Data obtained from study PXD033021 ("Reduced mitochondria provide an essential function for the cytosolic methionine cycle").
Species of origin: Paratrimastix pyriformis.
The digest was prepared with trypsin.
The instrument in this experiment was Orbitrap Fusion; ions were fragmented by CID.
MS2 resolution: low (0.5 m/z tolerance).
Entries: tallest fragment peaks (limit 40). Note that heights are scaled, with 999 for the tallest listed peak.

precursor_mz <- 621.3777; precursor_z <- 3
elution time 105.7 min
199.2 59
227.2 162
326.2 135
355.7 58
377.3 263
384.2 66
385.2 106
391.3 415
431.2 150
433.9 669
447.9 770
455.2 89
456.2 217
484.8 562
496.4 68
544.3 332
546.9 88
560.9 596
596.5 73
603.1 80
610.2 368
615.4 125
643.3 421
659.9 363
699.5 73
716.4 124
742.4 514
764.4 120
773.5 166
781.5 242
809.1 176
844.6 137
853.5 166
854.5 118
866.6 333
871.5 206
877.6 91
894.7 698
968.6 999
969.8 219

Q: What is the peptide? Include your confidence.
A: [+229.1629]-RPGIGAIPEVVLNAAR
Conf.: very strong, 99%

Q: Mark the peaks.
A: b5^2 355.7; b6^2 391.3; y4 431.2; b7^2 447.9; y9^2 484.8; b8^2 496.4; y5 544.3; b9^2 560.9; y12-18^2 596.5; b10^2 610.2; precursor-18^3 615.4; y6 643.3; b11^2 659.9; b12^2 716.4; y7 742.4; b6-17 or b13-18^2 764.4; b13^2 773.5; b6 781.5; b14^2 809.1; b15^2 844.6; a7 866.6; y8 871.5; b7-17 877.6; b7 894.7; y9 968.6

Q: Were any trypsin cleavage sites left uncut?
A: The peptide contains none.

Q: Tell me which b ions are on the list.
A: b5, b6, b7, b8, b9, b10, b11, b12, b13, b14 and b15.

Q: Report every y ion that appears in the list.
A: y4, y5, y6, y7, y8 and y9.